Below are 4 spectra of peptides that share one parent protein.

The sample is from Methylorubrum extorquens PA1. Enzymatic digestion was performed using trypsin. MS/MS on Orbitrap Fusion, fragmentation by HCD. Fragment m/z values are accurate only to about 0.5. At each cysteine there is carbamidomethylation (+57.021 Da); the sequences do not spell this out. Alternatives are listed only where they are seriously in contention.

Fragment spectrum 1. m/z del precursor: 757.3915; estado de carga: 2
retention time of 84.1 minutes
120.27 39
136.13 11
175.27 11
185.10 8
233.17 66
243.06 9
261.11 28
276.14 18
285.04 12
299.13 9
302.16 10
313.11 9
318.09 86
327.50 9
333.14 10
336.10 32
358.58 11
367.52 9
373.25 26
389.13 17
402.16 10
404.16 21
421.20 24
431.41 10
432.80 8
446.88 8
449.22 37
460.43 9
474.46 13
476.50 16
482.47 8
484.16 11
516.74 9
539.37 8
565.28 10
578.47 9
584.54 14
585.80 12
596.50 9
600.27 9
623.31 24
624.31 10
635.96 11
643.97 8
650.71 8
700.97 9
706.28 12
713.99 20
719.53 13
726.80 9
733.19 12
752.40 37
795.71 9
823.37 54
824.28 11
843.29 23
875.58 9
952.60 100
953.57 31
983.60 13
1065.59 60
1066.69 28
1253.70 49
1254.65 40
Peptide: IFGMIEAEYALTR, probability 99%
Identified fragments: imm Y at 136.13, a2 at 233.17, b2-H2O at 243.06, b2 at 261.11, y2 at 276.14, b3 at 318.09, y3 at 389.13, a4 at 421.20, b4 at 449.22, y5 at 623.31, y5 iso1 at 624.31, y12++ at 700.97, y6 at 752.40, y7 at 823.37, y7 iso1 at 824.28, y8 at 952.60, y8 iso1 at 953.57, y9 at 1065.59, y9 iso1 at 1066.69, y11 at 1253.70, y11 iso1 at 1254.65

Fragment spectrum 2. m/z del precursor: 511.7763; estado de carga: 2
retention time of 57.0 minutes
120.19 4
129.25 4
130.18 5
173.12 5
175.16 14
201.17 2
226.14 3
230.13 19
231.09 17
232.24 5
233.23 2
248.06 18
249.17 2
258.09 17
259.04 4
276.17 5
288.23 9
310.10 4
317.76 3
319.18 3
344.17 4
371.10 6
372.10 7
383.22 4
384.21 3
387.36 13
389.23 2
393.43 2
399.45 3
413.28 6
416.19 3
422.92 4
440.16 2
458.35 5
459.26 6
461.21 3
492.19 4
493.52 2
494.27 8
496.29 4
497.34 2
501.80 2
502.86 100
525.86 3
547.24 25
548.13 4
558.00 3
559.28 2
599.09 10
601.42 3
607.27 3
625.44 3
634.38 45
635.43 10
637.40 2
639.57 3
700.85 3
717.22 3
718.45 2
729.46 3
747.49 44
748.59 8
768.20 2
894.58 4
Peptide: QFLSCVLR, probability 99%
Identified fragments: imm F at 120.19, y1 at 175.16, a2 at 248.06, b2-H2O at 258.09, b2 at 276.17, y2 at 288.23, y3 at 387.36, b3 at 389.23, b4-H2O at 458.35, b4-NH3 at 459.26, parent-H2O++ at 502.86, y4 at 547.24, y4 iso1 at 548.13, y5 at 634.38, y5 iso1 at 635.43, y6-H2O at 729.46, y6 at 747.49, y6 iso1 at 748.59, y7 at 894.58

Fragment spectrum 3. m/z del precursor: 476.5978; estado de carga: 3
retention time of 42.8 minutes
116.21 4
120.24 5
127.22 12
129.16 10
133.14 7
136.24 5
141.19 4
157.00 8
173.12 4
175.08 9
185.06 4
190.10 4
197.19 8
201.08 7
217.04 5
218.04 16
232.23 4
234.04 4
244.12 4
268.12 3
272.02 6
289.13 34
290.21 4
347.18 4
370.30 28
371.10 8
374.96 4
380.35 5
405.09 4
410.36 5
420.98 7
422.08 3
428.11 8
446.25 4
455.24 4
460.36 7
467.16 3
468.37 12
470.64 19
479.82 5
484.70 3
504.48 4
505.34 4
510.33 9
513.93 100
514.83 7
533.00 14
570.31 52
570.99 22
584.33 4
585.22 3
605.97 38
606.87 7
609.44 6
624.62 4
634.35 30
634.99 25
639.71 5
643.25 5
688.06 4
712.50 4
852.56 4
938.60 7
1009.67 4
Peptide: CGALATDIVRPVR, probability 99%
Identified fragments: y1-H2O at 157.00, y1 at 175.08, a2 at 190.10, b2 at 218.04, b3 at 289.13, y6++ at 370.30, b5-H2O at 455.24, parent-H2O+++ at 470.64, y4-NH3 at 510.33, y9++ at 513.93, y10++ at 570.31, y11++ at 605.97, y12++ at 634.35

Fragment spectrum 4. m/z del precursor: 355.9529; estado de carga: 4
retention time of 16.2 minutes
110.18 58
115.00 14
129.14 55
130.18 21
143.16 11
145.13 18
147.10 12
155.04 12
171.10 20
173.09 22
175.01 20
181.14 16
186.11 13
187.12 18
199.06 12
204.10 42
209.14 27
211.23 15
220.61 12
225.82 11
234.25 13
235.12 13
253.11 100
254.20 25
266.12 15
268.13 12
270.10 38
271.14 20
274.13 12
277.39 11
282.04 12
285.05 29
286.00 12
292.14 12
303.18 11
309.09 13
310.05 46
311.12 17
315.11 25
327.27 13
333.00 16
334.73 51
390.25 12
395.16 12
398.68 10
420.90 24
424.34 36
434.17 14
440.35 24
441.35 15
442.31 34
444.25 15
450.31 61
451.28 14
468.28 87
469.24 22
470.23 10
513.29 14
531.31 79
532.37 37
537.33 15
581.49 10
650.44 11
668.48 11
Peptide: IRPTITAHPTEGK, probability 99%
Identified fragments: imm H at 110.18, y1-H2O at 129.14, y1 at 147.10, y2-H2O at 186.11, y2 at 204.10, b2 at 270.10, y6++ at 334.73, y8++ at 420.90, y4 at 434.17, b4-H2O at 450.31, b4-H2O iso1 at 451.28, b4 at 468.28, b4 iso1 at 469.24, y5 at 531.31, y5 iso1 at 532.37, b5 at 581.49

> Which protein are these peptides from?
Phosphoenolpyruvate carboxylase (ppc, A0A1S1P929).

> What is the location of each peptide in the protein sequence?
IRPTITAHPTEGK (135-147), QFLSCVLR (335-342), CGALATDIVRPVR (383-395), IFGMIEAEYALTR (835-847).

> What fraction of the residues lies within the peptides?
Sequence coverage is 5% (47 of 922 residues).